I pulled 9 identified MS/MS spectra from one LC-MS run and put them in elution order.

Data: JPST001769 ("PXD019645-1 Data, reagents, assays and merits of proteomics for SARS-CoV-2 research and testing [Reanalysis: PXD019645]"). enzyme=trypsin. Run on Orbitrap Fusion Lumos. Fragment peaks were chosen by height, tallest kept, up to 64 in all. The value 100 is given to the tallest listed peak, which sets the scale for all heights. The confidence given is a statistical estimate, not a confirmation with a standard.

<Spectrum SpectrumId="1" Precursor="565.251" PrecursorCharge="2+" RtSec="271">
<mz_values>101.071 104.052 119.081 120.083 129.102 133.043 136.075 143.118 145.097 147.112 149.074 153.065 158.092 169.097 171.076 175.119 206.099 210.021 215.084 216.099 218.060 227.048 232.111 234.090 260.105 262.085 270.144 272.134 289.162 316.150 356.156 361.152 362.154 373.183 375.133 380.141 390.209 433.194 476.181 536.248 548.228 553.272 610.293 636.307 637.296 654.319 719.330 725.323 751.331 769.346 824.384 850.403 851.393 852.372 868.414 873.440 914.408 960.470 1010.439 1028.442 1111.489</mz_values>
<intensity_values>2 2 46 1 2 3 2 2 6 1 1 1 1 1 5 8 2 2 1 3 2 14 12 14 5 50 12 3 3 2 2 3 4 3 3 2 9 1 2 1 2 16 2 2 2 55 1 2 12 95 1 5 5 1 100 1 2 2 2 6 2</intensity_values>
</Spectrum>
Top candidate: TC(cam)VDTYTNR, 99%
Theoretical neutral mass: 1128.4870 Da
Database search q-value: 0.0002
Precursor neutral mass: 1128.487 Da
Order taken from the database: none
Ion assignments: 175.119 -> y1 +R, 289.162 -> y2 +N, 390.209 -> y3 +T, 553.272 -> y4 +Y, 654.319 -> y5 +T, 769.346 -> y6 +D, 868.414 -> y7 +V, 1028.442 -> y8 +C(cam), 262.085 -> b2 +TC(cam), 361.152 -> b3 +V, 476.181 -> b4 +D, 158.092 -> y1-17, 272.134 -> y2-17, 373.183 -> y3-17, 536.248 -> y4-17, 636.307 -> y5-18, 637.296 -> y5-17, 751.331 -> y6-18, 850.403 -> y7-18, 851.393 -> y7-17, 1010.439 -> y8-18, 234.090 -> a2, 216.099 -> internal-TN, 232.111 -> internal-C(cam)V-28, 260.105 -> internal-C(cam)V, 316.150 -> internal-VDT, 375.133 -> internal-C(cam)VD, 133.043 -> immonium C(cam), 136.075 -> immonium Y

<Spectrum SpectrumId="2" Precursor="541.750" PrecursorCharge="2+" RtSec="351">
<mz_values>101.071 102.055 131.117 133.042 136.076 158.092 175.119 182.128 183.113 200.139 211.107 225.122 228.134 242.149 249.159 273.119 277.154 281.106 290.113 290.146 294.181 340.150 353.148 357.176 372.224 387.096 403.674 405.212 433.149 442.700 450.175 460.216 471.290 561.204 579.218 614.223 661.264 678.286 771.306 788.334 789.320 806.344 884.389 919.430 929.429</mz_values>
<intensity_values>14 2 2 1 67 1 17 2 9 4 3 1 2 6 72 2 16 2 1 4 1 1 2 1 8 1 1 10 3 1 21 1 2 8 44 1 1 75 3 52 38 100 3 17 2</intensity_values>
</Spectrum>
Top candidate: YLQVEC(cam)DR, 99%
Theoretical neutral mass: 1081.4862 Da
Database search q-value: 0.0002
Precursor neutral mass: 1081.485 Da
Order taken from the database: none
Ion assignments: 175.119 -> y1 +R, 290.146 -> y2 +D, 450.175 -> y3 +C(cam), 579.218 -> y4 +E, 290.113 -> y4^2, 678.286 -> y5 +V, 806.344 -> y6 +Q, 403.674 -> y6^2, 919.430 -> y7 +L, 460.216 -> y7^2, 277.154 -> b2 +YL, 405.212 -> b3 +Q, 158.092 -> y1-17, 273.119 -> y2-17, 433.149 -> y3-17, 561.204 -> y4-18, 281.106 -> y4-18^2, 661.264 -> y5-17, 788.334 -> y6-18, 789.320 -> y6-17, 249.159 -> a2, 200.139 -> internal-QV-28, 228.134 -> internal-QV, 242.149 -> internal-LQ, 357.176 -> internal-QVE, 101.071 -> immonium Q, 102.055 -> immonium E, 133.042 -> immonium C(cam), 136.076 -> immonium Y

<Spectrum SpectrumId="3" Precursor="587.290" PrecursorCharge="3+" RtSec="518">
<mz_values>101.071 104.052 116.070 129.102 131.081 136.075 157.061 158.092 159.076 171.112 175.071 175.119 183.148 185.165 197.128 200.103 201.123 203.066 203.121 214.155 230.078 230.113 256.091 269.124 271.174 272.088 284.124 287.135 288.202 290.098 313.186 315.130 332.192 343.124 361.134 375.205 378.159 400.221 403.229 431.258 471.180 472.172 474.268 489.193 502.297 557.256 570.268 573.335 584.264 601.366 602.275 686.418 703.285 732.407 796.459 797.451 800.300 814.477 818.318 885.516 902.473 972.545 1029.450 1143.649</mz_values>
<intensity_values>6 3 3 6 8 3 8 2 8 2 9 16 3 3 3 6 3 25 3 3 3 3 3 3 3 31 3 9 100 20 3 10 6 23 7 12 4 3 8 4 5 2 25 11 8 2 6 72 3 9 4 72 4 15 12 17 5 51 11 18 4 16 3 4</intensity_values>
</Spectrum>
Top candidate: SKNEEDDPIMVAVNAK, 90%
Theoretical neutral mass: 1758.8458 Da
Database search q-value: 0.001
Precursor neutral mass: 1758.848 Da
Order taken from the database: S1-E4, E5-D6, P8-I9, N14-K16
Ion assignments: 332.192 -> y3 +NAK, 431.258 -> y4 +V, 502.297 -> y5 +A, 601.366 -> y6 +V, 732.407 -> y7 +M, 230.113 -> b4^2, 703.285 -> b6 +ED, 818.318 -> b7 +D, 129.102 -> y1-18, 201.123 -> y2-17, 800.300 -> b7-18, 104.052 -> immonium M

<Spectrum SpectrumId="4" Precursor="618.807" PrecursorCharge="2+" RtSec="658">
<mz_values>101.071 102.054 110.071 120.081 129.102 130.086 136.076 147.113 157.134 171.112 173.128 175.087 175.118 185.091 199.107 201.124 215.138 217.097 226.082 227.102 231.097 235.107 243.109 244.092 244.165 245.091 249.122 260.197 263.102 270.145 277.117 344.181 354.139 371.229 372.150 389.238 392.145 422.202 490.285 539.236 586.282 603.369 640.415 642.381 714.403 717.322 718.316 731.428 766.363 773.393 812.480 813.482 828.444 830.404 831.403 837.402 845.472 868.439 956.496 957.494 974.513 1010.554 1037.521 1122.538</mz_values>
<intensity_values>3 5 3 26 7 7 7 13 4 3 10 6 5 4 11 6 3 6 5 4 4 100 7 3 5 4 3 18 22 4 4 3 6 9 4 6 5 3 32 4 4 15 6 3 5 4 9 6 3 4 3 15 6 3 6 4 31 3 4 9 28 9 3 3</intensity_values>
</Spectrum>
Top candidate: DFENQITELK, 99%
Theoretical neutral mass: 1235.6034 Da
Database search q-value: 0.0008
Precursor neutral mass: 1235.599 Da
Order taken from the database: D1-F2
Ion assignments: 147.113 -> y1 +K, 260.197 -> y2 +L, 389.238 -> y3 +E, 490.285 -> y4 +T, 603.369 -> y5 +I, 731.428 -> y6 +Q, 845.472 -> y7 +N, 974.513 -> y8 +E, 263.102 -> b2 +DF, 392.145 -> b3 +E, 129.102 -> y1-18, 130.086 -> y1-17, 371.229 -> y3-18, 714.403 -> y6-17, 828.444 -> y7-17, 956.496 -> y8-18, 957.494 -> y8-17, 245.091 -> b2-18, 235.107 -> a2, 215.138 -> internal-IT, 226.082 -> internal-EN-18, 231.097 -> internal-TE, 243.109 -> internal-NQ, 244.092 -> internal-EN, 249.122 -> internal-FE-28, 277.117 -> internal-FE, 344.181 -> internal-ITE, 354.139 -> internal-ENQ-18, 372.150 -> internal-ENQ, 101.071 -> immonium Q, 102.054 -> immonium E, 120.081 -> immonium F

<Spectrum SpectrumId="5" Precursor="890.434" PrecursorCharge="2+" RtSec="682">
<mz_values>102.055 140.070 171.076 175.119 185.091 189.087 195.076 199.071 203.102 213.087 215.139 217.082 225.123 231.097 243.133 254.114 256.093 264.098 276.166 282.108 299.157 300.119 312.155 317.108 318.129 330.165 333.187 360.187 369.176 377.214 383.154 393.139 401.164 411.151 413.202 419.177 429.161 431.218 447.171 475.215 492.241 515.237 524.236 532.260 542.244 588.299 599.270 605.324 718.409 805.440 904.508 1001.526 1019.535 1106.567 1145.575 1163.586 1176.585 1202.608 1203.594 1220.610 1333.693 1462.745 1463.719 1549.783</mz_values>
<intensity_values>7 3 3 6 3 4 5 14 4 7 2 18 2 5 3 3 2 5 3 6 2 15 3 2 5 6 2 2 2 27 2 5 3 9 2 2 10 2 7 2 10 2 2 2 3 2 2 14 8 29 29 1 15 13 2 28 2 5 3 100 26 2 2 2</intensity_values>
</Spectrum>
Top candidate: ETSELGGSDVSILDTTR, 99%
Theoretical neutral mass: 1778.8534 Da
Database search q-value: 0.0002
Precursor neutral mass: 1778.853 Da
Order taken from the database: E1-T2
Ion assignments: 175.119 -> y1 +R, 276.166 -> y2 +T, 377.214 -> y3 +T, 492.241 -> y4 +D, 605.324 -> y5 +L, 718.409 -> y6 +I, 805.440 -> y7 +S, 904.508 -> y8 +V, 1019.535 -> y9 +D, 1106.567 -> y10 +S, 1163.586 -> y11 +G, 1220.610 -> y12 +G, 1333.693 -> y13 +L, 1462.745 -> y14 +E, 231.097 -> b2 +ET, 318.129 -> b3 +S, 447.171 -> b4 +E, 360.187 -> y3-17, 475.215 -> y4-17, 588.299 -> y5-17, 1001.526 -> y9-18, 1145.575 -> y11-18, 1202.608 -> y12-18, 1203.594 -> y12-17, 213.087 -> b2-18, 300.119 -> b3-18, 429.161 -> b4-18, 542.244 -> b5-18, 599.270 -> b6-18, 102.055 -> a1, 203.102 -> a2, 419.177 -> a4, 171.076 -> internal-TS-18, 189.087 -> internal-TS, 199.071 -> internal-SE-18, 215.139 -> internal-EL-28, 217.082 -> internal-SE, 225.123 -> internal-EL-18, 243.133 -> internal-EL, 312.155 -> internal-SEL-18, 317.108 -> internal-GGSD, 330.165 -> internal-SEL

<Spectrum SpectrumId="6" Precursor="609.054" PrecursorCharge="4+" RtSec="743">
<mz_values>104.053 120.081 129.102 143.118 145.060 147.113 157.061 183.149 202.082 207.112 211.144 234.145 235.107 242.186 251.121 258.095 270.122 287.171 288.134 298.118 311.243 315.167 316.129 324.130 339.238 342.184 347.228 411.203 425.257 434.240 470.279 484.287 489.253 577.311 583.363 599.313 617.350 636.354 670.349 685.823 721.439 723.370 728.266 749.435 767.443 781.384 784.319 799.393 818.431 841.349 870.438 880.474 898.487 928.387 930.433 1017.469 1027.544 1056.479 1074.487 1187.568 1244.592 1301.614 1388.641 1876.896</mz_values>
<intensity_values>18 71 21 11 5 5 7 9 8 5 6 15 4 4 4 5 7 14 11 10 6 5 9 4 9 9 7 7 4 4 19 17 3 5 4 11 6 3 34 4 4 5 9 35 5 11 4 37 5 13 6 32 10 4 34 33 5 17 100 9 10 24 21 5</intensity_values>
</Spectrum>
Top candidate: EWIKPIMFSGGIGSMEADHISK, 99%
Theoretical neutral mass: 2432.1868 Da
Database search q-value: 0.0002
Precursor neutral mass: 2432.187 Da
Order taken from the database: E1-W2, I3-K4, P5-I6
Ion assignments: 147.113 -> y1 +K, 234.145 -> y2 +S, 347.228 -> y3 +I, 484.287 -> y4 +H, 599.313 -> y5 +D, 670.349 -> y6 +A, 799.393 -> y7 +E, 930.433 -> y8 +M, 1017.469 -> y9 +S, 1074.487 -> y10 +G, 1187.568 -> y11 +I, 1244.592 -> y12 +G, 1301.614 -> y13 +G, 1388.641 -> y14 +S, 1876.896 -> y18, 316.129 -> b2 +EW, 767.443 -> b6, 898.487 -> b7 +M, 129.102 -> y1-18, 781.384 -> y7-18, 1056.479 -> y10-18, 685.823 -> y14-18^2, 298.118 -> b2-18, 411.203 -> b3-18, 636.354 -> b5-18, 749.435 -> b6-18, 880.474 -> b7-18, 1027.544 -> b8-18, 288.134 -> a2, 145.060 -> internal-SG, 183.149 -> internal-PI-28, 202.082 -> internal-SGG, 207.112 -> internal-FS-28, 211.144 -> internal-PI, 235.107 -> internal-FS, 242.186 -> internal-IK, 315.167 -> internal-SGGI, 324.130 -> internal-ADH, 339.238 -> internal-IKP, 342.184 -> internal-PIM, 470.279 -> internal-KPIM, 489.253 -> internal-PIMF, 104.053 -> immonium M, 120.081 -> immonium F

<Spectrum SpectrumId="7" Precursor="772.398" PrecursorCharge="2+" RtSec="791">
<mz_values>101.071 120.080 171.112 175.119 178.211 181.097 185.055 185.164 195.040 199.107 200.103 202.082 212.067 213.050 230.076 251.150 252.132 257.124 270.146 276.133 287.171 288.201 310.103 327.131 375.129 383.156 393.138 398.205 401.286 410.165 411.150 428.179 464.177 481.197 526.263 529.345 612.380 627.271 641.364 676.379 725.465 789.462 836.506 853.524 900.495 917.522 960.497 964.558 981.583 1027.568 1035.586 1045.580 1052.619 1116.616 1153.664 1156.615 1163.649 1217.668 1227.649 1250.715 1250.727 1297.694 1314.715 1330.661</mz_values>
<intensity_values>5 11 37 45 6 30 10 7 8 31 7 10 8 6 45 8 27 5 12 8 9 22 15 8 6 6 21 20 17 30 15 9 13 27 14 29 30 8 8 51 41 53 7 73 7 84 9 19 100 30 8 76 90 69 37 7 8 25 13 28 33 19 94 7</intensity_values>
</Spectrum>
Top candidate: DNPTAQQIM(ox)QLLR, 99%
Theoretical neutral mass: 1542.7824 Da
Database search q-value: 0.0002
Precursor neutral mass: 1542.781 Da
Order taken from the database: D1-N2
Ion assignments: 175.119 -> y1 +R, 288.201 -> y2 +L, 401.286 -> y3 +L, 529.345 -> y4 +Q, 676.379 -> y5 +M(ox), 789.462 -> y6 +I, 917.522 -> y7 +Q, 1045.580 -> y8 +Q, 1116.616 -> y9 +A, 1217.668 -> y10 +T, 1314.715 -> y11 +P, 230.076 -> b2 +DN, 327.131 -> b3 +P, 428.179 -> b4 +T, 627.271 -> b6 +AQ, 612.380 -> y5-64, 725.465 -> y6-64, 853.524 -> y7-64, 900.495 -> y7-17, 981.583 -> y8-64, 1052.619 -> y9-64, 1153.664 -> y10-64, 1250.715 -> y11-64, 1297.694 -> y11-17, 212.067 -> b2-18, 213.050 -> b2-17, 310.103 -> b3-17, 410.165 -> b4-18, 411.150 -> b4-17, 202.082 -> a2, 171.112 -> internal-PT-28, 181.097 -> internal-PT-18, 199.107 -> internal-PT, 200.103 -> internal-AQ, 252.132 -> internal-PTA-18, 257.124 -> internal-QQ, 270.146 -> internal-PTA, 398.205 -> internal-PTAQ, 526.263 -> internal-PTAQQ, 101.071 -> immonium Q

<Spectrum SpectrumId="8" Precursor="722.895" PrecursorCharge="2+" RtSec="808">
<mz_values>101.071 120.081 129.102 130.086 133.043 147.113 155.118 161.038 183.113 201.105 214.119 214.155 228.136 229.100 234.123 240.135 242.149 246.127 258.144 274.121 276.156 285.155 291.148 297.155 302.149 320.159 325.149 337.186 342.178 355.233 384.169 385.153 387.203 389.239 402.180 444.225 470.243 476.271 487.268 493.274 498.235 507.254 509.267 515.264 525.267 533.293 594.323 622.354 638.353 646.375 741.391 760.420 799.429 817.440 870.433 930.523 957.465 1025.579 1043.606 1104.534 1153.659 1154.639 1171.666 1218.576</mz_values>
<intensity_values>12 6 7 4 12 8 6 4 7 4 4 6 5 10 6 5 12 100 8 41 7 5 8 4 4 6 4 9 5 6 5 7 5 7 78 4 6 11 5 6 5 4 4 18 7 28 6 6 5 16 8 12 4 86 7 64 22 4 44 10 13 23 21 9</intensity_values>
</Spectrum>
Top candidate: C(cam)LQLLGNLGSLEK, 99%
Theoretical neutral mass: 1443.7756 Da
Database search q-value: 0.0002
Precursor neutral mass: 1443.775 Da
Order taken from the database: C1-L2
Ion assignments: 147.113 -> y1 +K, 276.156 -> y2 +E, 389.239 -> y3 +L, 476.271 -> y4 +S, 533.293 -> y5 +G, 646.375 -> y6 +L, 760.420 -> y7 +N, 817.440 -> y8 +G, 930.523 -> y9 +L, 1043.606 -> y10 +L, 1171.666 -> y11 +Q, 274.121 -> b2 +C(cam)L, 402.180 -> b3 +Q, 515.264 -> b4 +L, 129.102 -> y1-18, 130.086 -> y1-17, 258.144 -> y2-18, 799.429 -> y8-18, 1153.659 -> y11-18, 1154.639 -> y11-17, 384.169 -> b3-18, 385.153 -> b3-17, 498.235 -> b4-17, 133.043 -> a1, 246.127 -> a2, 487.268 -> a4, 214.155 -> internal-LQ-28, 242.149 -> internal-LQ, 285.155 -> internal-LGN, 342.178 -> internal-GNLG, 355.233 -> internal-LQL, 101.071 -> immonium Q

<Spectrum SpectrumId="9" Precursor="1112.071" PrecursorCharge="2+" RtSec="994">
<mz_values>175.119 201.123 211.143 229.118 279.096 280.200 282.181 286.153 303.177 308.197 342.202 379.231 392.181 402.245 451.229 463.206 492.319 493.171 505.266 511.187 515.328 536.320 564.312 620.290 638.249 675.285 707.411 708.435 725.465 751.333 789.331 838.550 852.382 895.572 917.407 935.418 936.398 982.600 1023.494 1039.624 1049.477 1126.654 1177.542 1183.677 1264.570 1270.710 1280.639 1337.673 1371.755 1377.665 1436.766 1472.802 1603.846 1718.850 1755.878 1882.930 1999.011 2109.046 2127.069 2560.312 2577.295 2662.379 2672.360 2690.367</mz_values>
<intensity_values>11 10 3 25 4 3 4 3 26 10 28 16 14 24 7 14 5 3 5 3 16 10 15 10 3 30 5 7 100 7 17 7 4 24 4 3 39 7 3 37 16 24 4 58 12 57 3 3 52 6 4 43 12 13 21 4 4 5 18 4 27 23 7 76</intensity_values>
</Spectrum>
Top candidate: DLIYDMTTSGSGSGLPLLVQR, 99%
Theoretical neutral mass: 2222.1253 Da
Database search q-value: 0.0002
Precursor neutral mass: 2222.127 Da
Order taken from the database: D1-L2, P16-L17
Ion assignments: 175.119 -> y1 +R, 303.177 -> y2 +Q, 402.245 -> y3 +V, 515.328 -> y4 +L, 725.465 -> y6 +PL, 838.550 -> y7 +L, 895.572 -> y8 +G, 982.600 -> y9 +S, 1039.624 -> y10 +G, 1126.654 -> y11 +S, 1183.677 -> y12 +G, 1270.710 -> y13 +S, 1371.755 -> y14 +T, 1472.802 -> y15 +T, 1603.846 -> y16 +M, 229.118 -> b2 +DL, 342.202 -> b3 +I, 505.266 -> b4 +Y, 620.290 -> b5 +D, 751.333 -> b6 +M, 852.382 -> b7 +T, 286.153 -> y2-17, 708.435 -> y6-17, 935.418 -> b8-18, 201.123 -> a2, 211.143 -> internal-LP, 279.096 -> internal-YD, 392.181 -> internal-IYD, 511.187 -> internal-YDMT